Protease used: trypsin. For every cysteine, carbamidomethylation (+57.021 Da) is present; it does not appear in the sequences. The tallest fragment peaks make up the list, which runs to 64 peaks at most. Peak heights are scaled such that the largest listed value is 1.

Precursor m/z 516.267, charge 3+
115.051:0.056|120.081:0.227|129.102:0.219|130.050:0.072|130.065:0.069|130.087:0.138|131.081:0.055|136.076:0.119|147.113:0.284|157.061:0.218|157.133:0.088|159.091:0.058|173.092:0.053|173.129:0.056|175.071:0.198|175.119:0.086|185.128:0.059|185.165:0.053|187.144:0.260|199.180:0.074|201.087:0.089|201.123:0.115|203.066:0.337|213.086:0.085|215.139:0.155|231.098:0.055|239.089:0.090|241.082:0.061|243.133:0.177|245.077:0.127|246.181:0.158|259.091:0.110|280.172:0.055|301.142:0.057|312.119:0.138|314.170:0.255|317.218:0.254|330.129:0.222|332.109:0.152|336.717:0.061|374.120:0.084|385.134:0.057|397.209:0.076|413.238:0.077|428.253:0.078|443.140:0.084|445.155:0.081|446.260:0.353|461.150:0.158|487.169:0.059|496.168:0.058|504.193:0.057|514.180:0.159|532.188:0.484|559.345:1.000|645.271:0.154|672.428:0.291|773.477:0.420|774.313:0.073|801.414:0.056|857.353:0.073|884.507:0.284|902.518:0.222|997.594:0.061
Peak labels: y5 = 559.345 | b5 = 532.188 | y7 = 773.477 | y4 = 446.260 | b2 = 203.066 | y6 = 672.428 | y1 = 147.113 | y8-H2O = 884.507 | internal TI-CO = 187.144 | internal EAI = 314.170 | y3 = 317.218 | y8 = 902.518 | internal EEA = 330.129 | y1-H2O = 129.102 | a2 = 175.071 | internal IE = 243.133 | b5-H2O = 514.180 | y2 = 246.181 | b4 = 461.150 | internal TI = 215.139 | b6 = 645.271 | b3 = 332.109 | y1-NH3 = 130.087 | internal EEA-H2O = 312.119 | internal DE = 245.077 | internal EE = 259.091 | internal EA = 201.087 | internal AI-CO = 157.133 | internal ET-H2O = 213.086 | b4-H2O = 443.140 | internal DEE = 374.120 | internal DEEA = 445.155 | y4-H2O = 428.253 | internal LEAV = 413.238 | b8-H2O = 857.353 | b7 = 774.313 | y9-H2O = 997.594 | y6++ = 336.717 | internal EE-H2O = 241.082 | internal AI = 185.128 | a5 = 504.193 | internal ET = 231.098 | y5++ = 280.172 | internal EA-CO = 173.092
Ranked matches:
* SDEEAIETILEAVK	99%
Calculated mass: 1545.7774 Da
Matched intensity: 82%
Cleavages seen: 12 of 13
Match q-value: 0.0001
Precursor neutral mass: 1545.779 Da
Residues the ladder does not order: S1-D2